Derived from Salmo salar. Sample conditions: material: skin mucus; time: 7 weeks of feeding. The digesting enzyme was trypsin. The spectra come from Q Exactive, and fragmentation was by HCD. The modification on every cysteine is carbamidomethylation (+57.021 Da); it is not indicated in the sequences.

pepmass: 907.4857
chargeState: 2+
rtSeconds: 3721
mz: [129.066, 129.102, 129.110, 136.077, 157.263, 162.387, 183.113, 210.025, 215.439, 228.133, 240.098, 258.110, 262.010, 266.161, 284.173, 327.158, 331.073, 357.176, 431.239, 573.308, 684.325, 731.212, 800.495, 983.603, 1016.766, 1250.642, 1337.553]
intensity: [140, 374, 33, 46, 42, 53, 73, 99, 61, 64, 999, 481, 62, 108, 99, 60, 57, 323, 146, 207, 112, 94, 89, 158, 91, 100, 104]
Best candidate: (ac)-SQVQQAM(ox)ALLIAAFHK (90%)
Modifications: acetylation on the N-terminus and oxidation on M7
Calculated monoisotopic mass: 1812.9556 Da
Mass error: +0.7 ppm
From protein: Protein S100 (S10I, B5XFM7)
Protein positions: 2-17
Measured neutral mass: 1812.957 Da
Matched peaks:
129.102  y1-H2O
228.133  int. QV
240.098  b2-H2O
258.110  b2
266.161  y2-H2O
284.173  y2
357.176  b3
431.239  y3
573.308  y5
684.325  b6
983.603  y9